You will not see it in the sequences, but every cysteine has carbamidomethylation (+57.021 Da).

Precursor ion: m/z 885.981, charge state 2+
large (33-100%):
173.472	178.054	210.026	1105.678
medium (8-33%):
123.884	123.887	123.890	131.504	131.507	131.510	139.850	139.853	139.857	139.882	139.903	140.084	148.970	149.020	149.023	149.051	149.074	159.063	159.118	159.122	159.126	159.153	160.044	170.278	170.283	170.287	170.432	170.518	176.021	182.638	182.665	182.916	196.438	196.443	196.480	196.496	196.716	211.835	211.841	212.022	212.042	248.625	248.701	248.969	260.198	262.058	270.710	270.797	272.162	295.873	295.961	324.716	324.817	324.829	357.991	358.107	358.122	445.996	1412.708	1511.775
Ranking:
  TGLFSCPHTGVALAVLK 90%
Mods: only the fixed ones | Formula: C80H131N21O22S | Monoisotopic mass: 1769.9498 Da | Cleavages seen: 4 of 16 | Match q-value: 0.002 | Precursor neutral mass: 1769.947 Da
Explained peaks:
260.20: y2
272.16: b3
1105.68: y11
1412.71: b14
1511.78: b15

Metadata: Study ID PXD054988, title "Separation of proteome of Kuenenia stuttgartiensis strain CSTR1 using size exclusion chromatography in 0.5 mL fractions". The specimen is from Candidatus Kuenenia stuttgartensis. Cell extract of the anammox bacterium Kuenenia stuttgartiensis strain CSTR1 was separated by size exclusion chromatography into 0.5 mL fractions. Each fraction and the crude extract were analysed by shotgun proteomics to map protein elution profiles. French press lysis, SEC (Superdex 200, 100 mM ammonium bicarbonate), GAPDH internal standard, DTT/IAA, trypsin digestion, C18 desalting, nano-LC-MS/MS on Orbitrap Fusion, 60 min gradient. Sample conditions: run type: fraction series; strain: CSTR1; material: cell extract; extract: size exclusion fraction F18 (0.5 mL); fraction: F18. The proteins were cleaved with trypsin. Acquisition: HCD on Orbitrap Fusion.